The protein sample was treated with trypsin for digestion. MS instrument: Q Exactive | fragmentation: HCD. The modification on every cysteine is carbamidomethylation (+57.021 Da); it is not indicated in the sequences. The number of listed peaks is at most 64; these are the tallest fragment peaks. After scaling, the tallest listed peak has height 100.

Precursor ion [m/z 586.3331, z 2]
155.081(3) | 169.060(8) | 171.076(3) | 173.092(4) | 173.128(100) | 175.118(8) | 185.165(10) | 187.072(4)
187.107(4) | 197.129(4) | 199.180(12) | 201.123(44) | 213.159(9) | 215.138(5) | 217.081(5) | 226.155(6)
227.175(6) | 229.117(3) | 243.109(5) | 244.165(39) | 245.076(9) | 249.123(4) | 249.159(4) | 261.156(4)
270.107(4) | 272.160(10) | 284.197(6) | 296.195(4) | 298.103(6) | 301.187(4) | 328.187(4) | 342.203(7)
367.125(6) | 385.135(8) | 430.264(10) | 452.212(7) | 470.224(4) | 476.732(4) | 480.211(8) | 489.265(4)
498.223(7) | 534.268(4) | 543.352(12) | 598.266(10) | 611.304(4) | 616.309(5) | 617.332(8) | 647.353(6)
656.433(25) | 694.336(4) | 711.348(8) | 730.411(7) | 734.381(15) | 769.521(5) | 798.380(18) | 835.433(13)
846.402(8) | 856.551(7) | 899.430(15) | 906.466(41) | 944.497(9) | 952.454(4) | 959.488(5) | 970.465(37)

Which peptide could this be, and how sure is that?
EGESILISVPK
Reliability: almost certain

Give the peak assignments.
244.165 y2 | 656.433 y6 | 543.352 y5 | 430.264 y4 | 385.135 b4-H2O | 169.060 b2-H2O | 856.551 y8 | 498.223 b5-H2O | 298.103 b3-H2O | 226.155 y2-H2O | 769.521 y7 | 187.072 b2 | 611.304 b6-H2O